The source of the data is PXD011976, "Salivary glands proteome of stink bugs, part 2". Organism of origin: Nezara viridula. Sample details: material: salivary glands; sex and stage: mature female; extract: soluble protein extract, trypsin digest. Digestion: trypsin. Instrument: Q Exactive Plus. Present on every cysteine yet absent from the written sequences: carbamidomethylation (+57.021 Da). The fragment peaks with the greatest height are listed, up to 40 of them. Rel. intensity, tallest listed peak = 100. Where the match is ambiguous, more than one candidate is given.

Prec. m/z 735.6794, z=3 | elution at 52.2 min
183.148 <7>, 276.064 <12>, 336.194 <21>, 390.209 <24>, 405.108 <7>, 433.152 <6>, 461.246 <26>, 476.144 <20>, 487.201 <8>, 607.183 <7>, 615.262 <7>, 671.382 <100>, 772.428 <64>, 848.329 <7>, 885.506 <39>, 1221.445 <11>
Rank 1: DCEAMQLEEDVLTPLAGTGR
Est. probability: 99%
PTMs: only the fixed ones
Calculated mass: 2204.0089 Da
Bonds covered: 11 of 19
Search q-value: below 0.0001
Precursor neutral mass: 2204.016 Da
Stretches of unproven order: D1-C2, Q6-L7, E8-D10, P14-L15, G17-R20
Peak labels:
  671.38 y7
  772.43 y8
  885.51 y9
  461.25 y5
  390.21 y4
  336.19 y7^2+
  476.14 b4
  276.06 b2
  1221.45 b10
  487.20 internal LEED
  405.11 b3
  848.33 b7
  607.18 b5